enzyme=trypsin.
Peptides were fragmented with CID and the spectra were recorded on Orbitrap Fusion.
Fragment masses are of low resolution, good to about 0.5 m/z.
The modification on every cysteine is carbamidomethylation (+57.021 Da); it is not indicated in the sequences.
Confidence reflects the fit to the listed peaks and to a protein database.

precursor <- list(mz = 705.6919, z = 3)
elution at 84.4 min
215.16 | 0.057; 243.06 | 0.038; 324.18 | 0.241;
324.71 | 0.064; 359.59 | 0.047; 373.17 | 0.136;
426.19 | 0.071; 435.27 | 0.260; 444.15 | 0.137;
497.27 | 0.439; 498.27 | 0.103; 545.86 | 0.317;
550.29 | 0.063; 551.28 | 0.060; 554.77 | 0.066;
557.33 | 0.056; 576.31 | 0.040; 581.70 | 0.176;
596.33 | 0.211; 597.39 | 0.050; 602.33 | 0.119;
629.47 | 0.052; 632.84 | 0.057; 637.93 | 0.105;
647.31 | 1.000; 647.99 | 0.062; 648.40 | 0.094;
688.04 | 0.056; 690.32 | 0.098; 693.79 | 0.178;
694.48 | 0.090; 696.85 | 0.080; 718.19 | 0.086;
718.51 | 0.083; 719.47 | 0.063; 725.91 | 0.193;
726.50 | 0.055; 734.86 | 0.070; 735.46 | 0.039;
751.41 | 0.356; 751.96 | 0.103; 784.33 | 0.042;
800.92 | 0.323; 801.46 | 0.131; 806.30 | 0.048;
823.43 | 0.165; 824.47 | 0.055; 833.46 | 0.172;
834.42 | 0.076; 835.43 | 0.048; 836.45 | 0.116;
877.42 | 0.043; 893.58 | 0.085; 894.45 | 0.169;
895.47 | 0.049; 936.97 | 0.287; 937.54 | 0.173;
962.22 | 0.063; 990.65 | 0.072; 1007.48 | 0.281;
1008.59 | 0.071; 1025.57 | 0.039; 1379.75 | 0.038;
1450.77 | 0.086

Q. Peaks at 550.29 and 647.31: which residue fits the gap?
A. The residue mass of proline (P) is 97.05, which matches the gap of 97.02.

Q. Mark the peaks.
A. {"y3 +PYR": 435.27, "y4 +D": 550.29, "y5 +P": 647.31, "y5²⁺": 324.18, "y6 +A": 718.19, "y7 +D": 833.46, "y9²⁺ +KE": 545.86, "y10²⁺ +I": 602.33, "y11²⁺ +A": 637.93, "y12²⁺ +L": 694.48, "y13²⁺ +N": 751.41, "y14²⁺ +V": 800.92, "y15²⁺ +A": 836.45, "y16²⁺ +N": 893.58, "y17²⁺ +S": 936.97, "b2 +EL": 243.06, "b4 +SN": 444.15, "b10": 1025.57, "b14²⁺": 734.86, "b4-H2O": 426.19, "b5-H2O": 497.27, "b8-H2O": 823.43, "b9-H2O": 894.45, "b10-H2O": 1007.48, "b12-H2O²⁺": 632.84, "b13-H2O": 1379.75, "b13-H2O²⁺": 690.32, "b14-H2O": 1450.77, "b14-H2O²⁺": 725.91, "a2": 215.16, "b6-H2O or y16³⁺": 596.33, "y7+i": 834.42}

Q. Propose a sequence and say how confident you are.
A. ELSNAVNLAIKEDAPDPYR
Est. probability: 0.99